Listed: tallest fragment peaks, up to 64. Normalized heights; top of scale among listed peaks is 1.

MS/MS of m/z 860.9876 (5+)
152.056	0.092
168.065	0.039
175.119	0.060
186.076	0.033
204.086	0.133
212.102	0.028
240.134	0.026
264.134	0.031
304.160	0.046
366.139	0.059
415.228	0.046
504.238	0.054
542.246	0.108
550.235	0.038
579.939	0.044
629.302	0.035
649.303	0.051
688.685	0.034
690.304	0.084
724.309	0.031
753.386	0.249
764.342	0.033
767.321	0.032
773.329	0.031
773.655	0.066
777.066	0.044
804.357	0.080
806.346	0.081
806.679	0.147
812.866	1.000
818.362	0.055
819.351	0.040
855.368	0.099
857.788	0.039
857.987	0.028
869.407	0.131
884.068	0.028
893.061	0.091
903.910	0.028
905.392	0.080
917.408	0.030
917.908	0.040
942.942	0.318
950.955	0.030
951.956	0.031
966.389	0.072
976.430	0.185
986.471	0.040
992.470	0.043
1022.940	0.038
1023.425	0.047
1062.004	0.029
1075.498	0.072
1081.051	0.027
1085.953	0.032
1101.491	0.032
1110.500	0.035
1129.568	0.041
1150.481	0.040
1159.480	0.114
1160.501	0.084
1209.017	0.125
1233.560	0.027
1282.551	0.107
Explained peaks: y1 175.12, PN internal 212.10, b3-H3PO4 240.13, y2 304.16, y4 504.24, y16+++ 542.25, PNSNH internal 550.24, y17+++ 579.94, PNSNHV internal 649.30, y6 690.30, y15++ 764.34, b21+++ 773.33, y16-NH3++ 804.36, b22+++ 806.35, b22+++ isotope 806.68, y16++ 812.87, y8 818.36, b15-H3PO4++ 819.35, b23+++ 855.37, y17++ 869.41, b24+++ 893.06, y9 905.39, b17-H3PO4++ 917.41, b17-H3PO4++ isotope 917.91, y18++ 942.94, b17++ 966.39, y10 976.43, y19++ 992.47, b18++ 1022.94, y11 1075.50, b20-H2O++ 1085.95, b21-H3PO4++ 1110.50, b21-H2O++ 1150.48, b21++ 1159.48, b22++ 1209.02, b23-H3PO4++ 1233.56, b23++ 1282.55
Leading candidate: AVS[Phospho]PPHLDGPPS[Phospho]PRS[Phospho]PVIGSEVFLPNSNHVASGAGEAEER
Estimated confidence: moderate, 75%
Alternatives: none close
Measured neutral mass: 4299.902 Da

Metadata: Enzyme: trypsin. Which fragmentation method? HCD.